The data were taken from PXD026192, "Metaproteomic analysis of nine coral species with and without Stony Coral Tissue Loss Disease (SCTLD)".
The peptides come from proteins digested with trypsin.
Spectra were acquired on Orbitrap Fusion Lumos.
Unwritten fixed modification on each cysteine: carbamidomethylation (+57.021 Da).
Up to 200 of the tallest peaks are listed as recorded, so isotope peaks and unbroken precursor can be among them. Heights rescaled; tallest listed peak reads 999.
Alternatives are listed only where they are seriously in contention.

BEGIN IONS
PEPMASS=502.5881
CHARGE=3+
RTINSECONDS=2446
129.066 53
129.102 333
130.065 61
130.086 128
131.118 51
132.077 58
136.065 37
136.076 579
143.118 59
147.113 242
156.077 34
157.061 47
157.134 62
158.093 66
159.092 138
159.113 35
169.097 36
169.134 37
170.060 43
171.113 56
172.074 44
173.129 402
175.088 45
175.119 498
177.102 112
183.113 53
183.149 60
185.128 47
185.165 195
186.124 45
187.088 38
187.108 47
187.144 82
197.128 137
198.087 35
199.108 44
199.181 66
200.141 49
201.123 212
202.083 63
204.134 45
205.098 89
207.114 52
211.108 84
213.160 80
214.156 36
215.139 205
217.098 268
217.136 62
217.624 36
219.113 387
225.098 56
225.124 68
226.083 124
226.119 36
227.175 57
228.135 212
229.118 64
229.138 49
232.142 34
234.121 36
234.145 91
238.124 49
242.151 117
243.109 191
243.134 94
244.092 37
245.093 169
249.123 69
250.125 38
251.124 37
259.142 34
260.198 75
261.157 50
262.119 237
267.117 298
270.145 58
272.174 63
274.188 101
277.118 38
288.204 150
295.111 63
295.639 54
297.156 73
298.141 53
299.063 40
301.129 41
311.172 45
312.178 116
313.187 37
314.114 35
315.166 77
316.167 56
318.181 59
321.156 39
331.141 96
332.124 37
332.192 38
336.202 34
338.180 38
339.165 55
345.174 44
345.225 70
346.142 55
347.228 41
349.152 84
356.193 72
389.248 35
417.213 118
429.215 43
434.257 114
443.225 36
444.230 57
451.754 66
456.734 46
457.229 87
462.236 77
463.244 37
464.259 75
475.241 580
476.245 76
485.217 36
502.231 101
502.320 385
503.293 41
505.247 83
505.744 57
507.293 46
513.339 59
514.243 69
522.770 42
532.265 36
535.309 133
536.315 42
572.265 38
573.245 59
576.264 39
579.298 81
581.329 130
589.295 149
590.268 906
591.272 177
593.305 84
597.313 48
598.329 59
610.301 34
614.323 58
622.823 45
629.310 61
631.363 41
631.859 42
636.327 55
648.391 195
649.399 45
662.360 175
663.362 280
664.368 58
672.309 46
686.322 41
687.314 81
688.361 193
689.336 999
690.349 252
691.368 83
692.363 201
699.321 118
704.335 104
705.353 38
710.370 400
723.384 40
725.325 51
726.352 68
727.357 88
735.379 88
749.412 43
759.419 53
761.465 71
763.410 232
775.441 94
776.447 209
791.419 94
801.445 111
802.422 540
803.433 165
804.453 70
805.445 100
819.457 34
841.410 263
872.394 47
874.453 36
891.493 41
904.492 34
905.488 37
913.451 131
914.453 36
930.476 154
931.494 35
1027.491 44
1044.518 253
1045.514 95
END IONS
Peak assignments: 175.12 -> y1, 312.18 -> y2, 475.24 -> y3, 238.12 -> y3 2+, 590.27 -> y4, 295.64 -> y4 2+, 689.34 -> y5, 345.17 -> y5 2+, 802.42 -> y6, 930.48 -> y7, 1044.52 -> y8, 522.77 -> y8 2+, 622.82 -> y10 2+, 262.12 -> b2, 349.15 -> b3, 462.24 -> b4, 704.34 -> b6, 158.09 -> y1-NH3, 573.25 -> y4-NH3, 672.31 -> y5-NH3, 913.45 -> y7-NH3, 456.73 -> y7-H2O 2+, 457.23 -> y7-NH3 2+, 1027.49 -> y8-NH3, 245.09 -> b2-NH3, 331.14 -> b3-H2O, 332.12 -> b3-NH3, 686.32 -> b6-H2O, 687.31 -> b6-NH3, 234.12 -> a2, 321.16 -> a3, 297.16 -> internal NSL-H2O, 315.17 -> internal NSL, 356.19 -> internal LNQ, 443.23 -> internal SLNQ, 136.08 -> Y immonium, 463.24 -> b4 isotope, 476.25 -> y3 isotope, 591.27 -> y4 isotope, 803.43 -> y6 isotope, 914.45 -> y7-NH3 isotope, 1045.51 -> y8 isotope
Ranked matches:
#1 FNSLNQLVDYHR (confidence 99%)
Molecular formula: C67H100N20O20
Mass error: +0.1 ppm
Share of listed intensity explained: 34%